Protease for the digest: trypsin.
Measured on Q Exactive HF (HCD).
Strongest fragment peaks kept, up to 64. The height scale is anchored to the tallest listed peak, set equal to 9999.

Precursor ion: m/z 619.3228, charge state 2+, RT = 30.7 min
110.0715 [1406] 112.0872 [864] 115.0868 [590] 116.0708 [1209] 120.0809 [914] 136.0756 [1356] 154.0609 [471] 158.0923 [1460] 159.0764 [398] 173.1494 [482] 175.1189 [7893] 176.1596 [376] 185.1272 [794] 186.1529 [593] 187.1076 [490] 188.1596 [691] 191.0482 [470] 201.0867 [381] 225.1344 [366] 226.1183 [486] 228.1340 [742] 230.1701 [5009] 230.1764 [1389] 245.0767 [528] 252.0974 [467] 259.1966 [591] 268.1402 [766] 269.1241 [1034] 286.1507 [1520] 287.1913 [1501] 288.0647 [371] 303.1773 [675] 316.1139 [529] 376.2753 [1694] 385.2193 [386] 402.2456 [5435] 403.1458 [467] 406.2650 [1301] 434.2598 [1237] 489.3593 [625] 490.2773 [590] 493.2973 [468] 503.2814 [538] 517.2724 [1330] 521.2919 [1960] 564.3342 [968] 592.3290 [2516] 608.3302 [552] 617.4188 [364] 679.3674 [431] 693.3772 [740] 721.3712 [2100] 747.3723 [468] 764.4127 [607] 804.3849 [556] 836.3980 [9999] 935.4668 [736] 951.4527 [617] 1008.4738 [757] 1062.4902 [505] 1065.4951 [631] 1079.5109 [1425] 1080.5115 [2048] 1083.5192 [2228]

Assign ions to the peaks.
112.09,R-NH3 immonium
120.08,F immonium
158.09,y1-NH3
159.08,internal SA
175.12,y1
201.09,internal AE
228.13,internal VQ
230.17,cleaved tag
245.08,internal ED
259.20,a1
286.15,y2-NH3
287.19,b1
303.18,y2
316.11,internal AED
385.22,y3-NH3
402.25,y3
403.15,internal SAED
406.27,a2
434.26,b2
493.30,a3
503.28,b3-H2O
517.27,y4
521.29,b3
564.33,a4
592.33,b4
693.38,a5
721.37,b5
804.38,y7
836.40,b6
935.47,b7
951.45,y8

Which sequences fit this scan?
1) [+229.1629]-GFSAEDVQR 99%